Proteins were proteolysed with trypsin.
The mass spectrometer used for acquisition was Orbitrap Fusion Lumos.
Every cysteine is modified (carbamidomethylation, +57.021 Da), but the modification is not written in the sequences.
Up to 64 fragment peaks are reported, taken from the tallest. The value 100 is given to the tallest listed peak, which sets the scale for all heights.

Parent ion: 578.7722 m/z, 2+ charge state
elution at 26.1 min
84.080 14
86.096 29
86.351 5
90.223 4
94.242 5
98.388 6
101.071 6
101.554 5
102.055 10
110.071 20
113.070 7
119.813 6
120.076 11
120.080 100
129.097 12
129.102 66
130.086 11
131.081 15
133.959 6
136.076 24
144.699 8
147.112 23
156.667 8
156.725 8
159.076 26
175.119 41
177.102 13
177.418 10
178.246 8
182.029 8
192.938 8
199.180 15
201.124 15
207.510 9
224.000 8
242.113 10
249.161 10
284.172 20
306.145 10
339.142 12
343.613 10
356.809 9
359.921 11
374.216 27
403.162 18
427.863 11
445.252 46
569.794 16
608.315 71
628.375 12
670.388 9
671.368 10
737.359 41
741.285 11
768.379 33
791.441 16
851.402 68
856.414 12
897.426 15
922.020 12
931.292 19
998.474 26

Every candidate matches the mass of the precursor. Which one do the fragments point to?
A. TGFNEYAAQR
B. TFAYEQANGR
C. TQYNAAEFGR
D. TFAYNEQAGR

TGFNEYAAQR, labeled A. Matches among the b and y ions: 9 for A, 1 for B, 1 for C and 1 for D.

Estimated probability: 99%
Ions assigned:
120.080 → imm(F)
608.315 → y(5)+
851.402 → y(7)+
445.252 → y(4)+
175.119 → y(1)+
737.359 → y(6)+
374.216 → y(3)+
159.076 → b(2)+
998.474 → y(8)+
136.076 → imm(Y)
403.162 → b(4)-NH3+
131.081 → a(2)+
102.055 → imm(E)
306.145 → b(3)+
101.071 → imm(Q)